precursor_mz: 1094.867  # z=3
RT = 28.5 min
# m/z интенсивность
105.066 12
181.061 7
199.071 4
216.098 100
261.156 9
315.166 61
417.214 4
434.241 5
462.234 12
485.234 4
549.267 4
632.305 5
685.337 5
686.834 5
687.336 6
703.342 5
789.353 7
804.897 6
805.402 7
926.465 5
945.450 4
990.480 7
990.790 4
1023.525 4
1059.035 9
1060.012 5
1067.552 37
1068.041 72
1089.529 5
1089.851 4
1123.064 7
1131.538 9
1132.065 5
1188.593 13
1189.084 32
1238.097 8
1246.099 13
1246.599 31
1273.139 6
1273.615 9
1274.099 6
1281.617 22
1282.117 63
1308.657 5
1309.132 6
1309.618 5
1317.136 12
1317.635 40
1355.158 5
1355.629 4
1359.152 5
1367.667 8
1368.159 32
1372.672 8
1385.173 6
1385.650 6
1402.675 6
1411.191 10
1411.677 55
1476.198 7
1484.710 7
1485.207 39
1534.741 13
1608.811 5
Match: SQVFSTAADNQPSVEIHVLQGERPMANDNK 0.99
Modifications: none
Molecular formula: C138H220N42O49S
Matched intensity: 63%
Bonds covered: 15 of 29
Species: Cellulophaga lytica
Annotated peaks: 199.071 b2-NH3+; 216.098 b2+; 261.156 y2+; 315.166 b3+; 434.241 a4+; 462.234 b4+; 549.267 b5+; 632.305 b6-H2O+; 686.834 y12++; 687.336 y12++ isotope; 703.342 b7-H2O+; 789.353 y7+; 804.897 y14++; 805.402 y14++ isotope; 945.450 y8+; 1059.035 y19-NH3++; 1067.552 y19++; 1068.041 b20-NH3++; 1123.064 y20-NH3++; 1131.538 y10+; 1188.593 y21++; 1246.099 y22++; 1246.599 y22++ isotope; 1281.617 y23++; 1282.117 y23++ isotope; 1317.136 y24++; 1355.629 y12-NH3+; 1359.152 y25-NH3++; 1367.667 y25++; 1372.672 y12+; 1402.675 y26-NH3++; 1411.191 y26++; 1476.198 y27-NH3++; 1484.710 y27++; 1608.811 y14+

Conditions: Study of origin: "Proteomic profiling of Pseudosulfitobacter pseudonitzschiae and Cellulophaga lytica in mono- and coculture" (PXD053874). The study covers Cellulophaga lytica and Pseudosulfitobacter pseudonitzschiae. Sample conditions: material: cells from agar colonies; medium: RMAR agar (1.2% agar). enzyme=trypsin. The instrument in this experiment was Orbitrap Exploris 480; ions were fragmented by HCD.